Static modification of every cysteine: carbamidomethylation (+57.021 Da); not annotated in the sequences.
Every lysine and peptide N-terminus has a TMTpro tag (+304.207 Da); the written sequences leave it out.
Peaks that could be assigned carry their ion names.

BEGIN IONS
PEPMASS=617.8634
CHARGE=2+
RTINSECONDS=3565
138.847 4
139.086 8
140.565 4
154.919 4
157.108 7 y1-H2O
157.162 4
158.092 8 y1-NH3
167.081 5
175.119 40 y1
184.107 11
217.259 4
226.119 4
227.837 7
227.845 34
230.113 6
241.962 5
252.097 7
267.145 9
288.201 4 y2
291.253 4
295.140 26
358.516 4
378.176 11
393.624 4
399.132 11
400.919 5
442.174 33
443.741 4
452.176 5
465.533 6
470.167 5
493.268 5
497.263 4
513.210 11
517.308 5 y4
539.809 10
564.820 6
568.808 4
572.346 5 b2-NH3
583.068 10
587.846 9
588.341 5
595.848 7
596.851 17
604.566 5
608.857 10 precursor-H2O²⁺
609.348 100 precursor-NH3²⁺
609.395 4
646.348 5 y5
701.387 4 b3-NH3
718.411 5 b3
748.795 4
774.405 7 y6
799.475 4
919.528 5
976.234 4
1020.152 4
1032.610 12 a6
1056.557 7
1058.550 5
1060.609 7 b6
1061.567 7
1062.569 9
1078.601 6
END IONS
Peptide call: RQEQTLR 95%
PTMs: only the fixed ones
Elemental formula: C45[13C]7H92N16[15N]2O16
Theoretical neutral mass: 1233.7114 Da
Matched intensity: 36%
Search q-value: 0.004
Protein: Epiplakin (EPPK1, P58107)
Protein's organism: Homo sapiens
Observed mass: 1233.712 Da
Order not shown by the fragments: Q4-T5

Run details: Sample: Homo sapiens. Recorded for this sample: method: TMTpro 18-plex, Orbitrap HCD MS2. Proteins were cut into peptides with trypsin. Fragmentation: HCD.